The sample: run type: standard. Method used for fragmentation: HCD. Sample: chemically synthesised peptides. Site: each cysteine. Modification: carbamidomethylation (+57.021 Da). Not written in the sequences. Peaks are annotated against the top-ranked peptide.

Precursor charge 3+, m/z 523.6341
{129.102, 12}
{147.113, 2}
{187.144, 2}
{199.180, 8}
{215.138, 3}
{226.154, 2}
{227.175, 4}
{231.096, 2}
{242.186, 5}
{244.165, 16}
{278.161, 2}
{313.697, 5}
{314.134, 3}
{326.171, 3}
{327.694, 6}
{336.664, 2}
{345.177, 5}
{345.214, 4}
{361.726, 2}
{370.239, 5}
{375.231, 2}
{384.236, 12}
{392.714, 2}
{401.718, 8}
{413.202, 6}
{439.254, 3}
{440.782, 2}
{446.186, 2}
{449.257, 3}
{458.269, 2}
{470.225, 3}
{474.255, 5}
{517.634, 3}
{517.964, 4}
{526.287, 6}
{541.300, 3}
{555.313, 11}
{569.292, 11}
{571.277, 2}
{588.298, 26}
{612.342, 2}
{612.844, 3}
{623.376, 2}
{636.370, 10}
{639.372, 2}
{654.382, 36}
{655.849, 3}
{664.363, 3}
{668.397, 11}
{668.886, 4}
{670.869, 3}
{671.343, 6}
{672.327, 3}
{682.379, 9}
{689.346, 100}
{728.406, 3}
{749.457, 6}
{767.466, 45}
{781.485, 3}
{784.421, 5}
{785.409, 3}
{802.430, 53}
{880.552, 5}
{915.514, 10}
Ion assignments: 147.11 y1 +K | 244.17 y2 +P | 345.21 y3 +T | 474.26 y4 +E | 588.30 y5 +N | 689.35 y6 +T | 345.18 y6++ | 802.43 y7 +I | 401.72 y7++ | 915.51 y8 +L | 664.36 y12++ | 728.41 y13++ +K | 242.19 b2 +IK | 555.31 b5 +SPE | 278.16 b5++ | 654.38 b6 +V | 327.69 b6++ | 767.47 b7 +L | 384.24 b7++ | 880.55 b8 +I | 440.78 b8++ | 612.84 b11++ +TNE | 129.10 y1-H2O | 226.15 y2-H2O | 571.28 y5-NH3 | 336.66 y6-NH3++ | 784.42 y7-H2O | 785.41 y7-NH3 | 392.71 y7-H2O++ | 449.26 y8-H2O++ | 655.85 y12-NH3++ | 636.37 b6-H2O | 749.46 b7-H2O | 375.23 b7-H2O++ | 517.63 parent-H2O+++ | 517.96 parent-NH3+++ | 187.14 IT-CO internal | 199.18 LI-CO internal | 215.14 IT internal | 227.18 LI internal | 231.10 ET internal | 314.13 SPE internal | 326.17 PEV internal | 413.20 SPEV internal | 439.25 PEVL internal | 446.19 TNET internal
Peptide matches:
1. IKSPEVLITNETPK: 0.99
PTMs: none | Formula: C70H121N17O23 | Calculated monoisotopic mass: 1567.8821 Da | Precursor error: -1.1 ppm | Bonds covered: 11 of 13 | Neutral mass: 1567.880 Da | Order taken from the database: S3-E5